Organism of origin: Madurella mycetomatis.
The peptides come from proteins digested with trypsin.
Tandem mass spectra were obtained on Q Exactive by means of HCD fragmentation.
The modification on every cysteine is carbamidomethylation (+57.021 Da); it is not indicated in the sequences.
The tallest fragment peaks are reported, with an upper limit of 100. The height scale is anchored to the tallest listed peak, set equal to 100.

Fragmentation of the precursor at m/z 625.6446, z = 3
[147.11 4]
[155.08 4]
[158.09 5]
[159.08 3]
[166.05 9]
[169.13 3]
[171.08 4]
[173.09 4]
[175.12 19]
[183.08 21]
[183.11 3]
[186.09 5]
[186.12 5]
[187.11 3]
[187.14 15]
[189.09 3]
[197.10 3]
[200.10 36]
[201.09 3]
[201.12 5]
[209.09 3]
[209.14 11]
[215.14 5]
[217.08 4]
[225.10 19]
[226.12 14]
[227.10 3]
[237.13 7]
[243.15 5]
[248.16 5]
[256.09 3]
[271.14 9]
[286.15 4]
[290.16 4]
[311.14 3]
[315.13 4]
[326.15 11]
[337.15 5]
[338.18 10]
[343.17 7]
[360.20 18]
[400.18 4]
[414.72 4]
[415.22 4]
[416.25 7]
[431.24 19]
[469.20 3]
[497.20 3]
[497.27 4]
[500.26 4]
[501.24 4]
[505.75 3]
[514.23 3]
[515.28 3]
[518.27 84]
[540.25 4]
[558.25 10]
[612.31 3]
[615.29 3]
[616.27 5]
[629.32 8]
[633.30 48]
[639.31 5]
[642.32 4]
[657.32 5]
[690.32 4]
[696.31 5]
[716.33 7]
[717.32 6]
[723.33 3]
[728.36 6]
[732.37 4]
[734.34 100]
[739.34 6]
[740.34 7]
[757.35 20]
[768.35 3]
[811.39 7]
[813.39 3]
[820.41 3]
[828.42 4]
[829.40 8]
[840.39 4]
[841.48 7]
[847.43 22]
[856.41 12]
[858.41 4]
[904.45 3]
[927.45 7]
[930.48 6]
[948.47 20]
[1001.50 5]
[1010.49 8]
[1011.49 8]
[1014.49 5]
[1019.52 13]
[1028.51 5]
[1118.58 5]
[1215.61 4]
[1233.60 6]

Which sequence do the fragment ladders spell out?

With m/z 625.6446 and charge 3+, the precursor has a neutral mass of 1873.912 Da.

From the C-terminus, the y series, with water plus one proton (19.018) as its origin:
y1 175.12: +156.10 = R
y3 360.20: +185.08 = possibly A + N, or G + Q (order not shown)
y4 431.24: +71.04 = A
y5 518.27: +87.03 = S
y6 633.30: +115.03 = D
y7 734.34: +101.04 = T
y8 847.43: +113.09 = L/I
y9 948.47: +101.04 = T
y10 1019.52: +71.05 = A
y11 1118.58: +99.06 = V
y12 1233.60: +115.02 = D
Taking the last y ion from MH+ leaves 641.32 = a gap that this step does not resolve

Reading the b ions from the N-terminus, with a proton (1.007) as the start:
b2 200.10: +199.09 = possibly A + Q (order not shown)
b3 271.14: +71.04 = A
b4 400.18: +129.04 = E
b6 642.32: +242.14 = possibly E + L/I, or K + N (order not shown)
b7 757.35: +115.03 = D
b8 856.41: +99.06 = V
b9 927.45: +71.04 = A
b10 1028.51: +101.06 = T

That gives [199.09]AE[242.14]DVATLTDSA[185.08]R; these steps do not settle the rest. L = Leu or Ile.

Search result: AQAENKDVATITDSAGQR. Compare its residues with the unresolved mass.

199.09 Da is AQ, whose residues add up to 199.096.
242.14 Da is NK, whose residues add up to 242.138.
185.08 Da is GQ, whose residues add up to 185.080.
Calculated mass 1873.913 Da; observed 1873.912 Da.

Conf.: secure, 99%
Peak annotations:
175.12 y(1)
360.20 y(3)
431.24 y(4)
518.27 y(5)
633.30 y(6)
734.34 y(7)
847.43 y(8)
948.47 y(9)
1019.52 y(10)
1118.58 y(11)
1233.60 y(12)
200.10 b(2)
271.14 b(3)
400.18 b(4)
642.32 b(6)
757.35 b(7)
856.41 b(8)
927.45 b(9)
1028.51 b(10)
158.09 y(1)-17
286.15 y(2)-17
343.17 y(3)-17
500.26 y(5)-18
501.24 y(5)-17
615.29 y(6)-18
616.27 y(6)-17
716.33 y(7)-18
717.32 y(7)-17
415.22 y(8)-18^2
1001.50 y(10)-18
1215.61 y(12)-18
183.08 b(2)-17
497.20 b(5)-17
739.34 b(7)-18
1010.49 b(10)-18
505.75 b(10)-18^2
243.15 a(3)
828.42 a(8)
155.08 int(AT-18)
159.08 int(SA)
173.09 int(AT)
186.09 int(GQ)
187.14 int(TI-28)
189.09 int(TD-28)
201.09 int(AE)
215.14 int(TI)
217.08 int(TD)
315.13 int(AEN)
1011.49 b(10)-18 M+1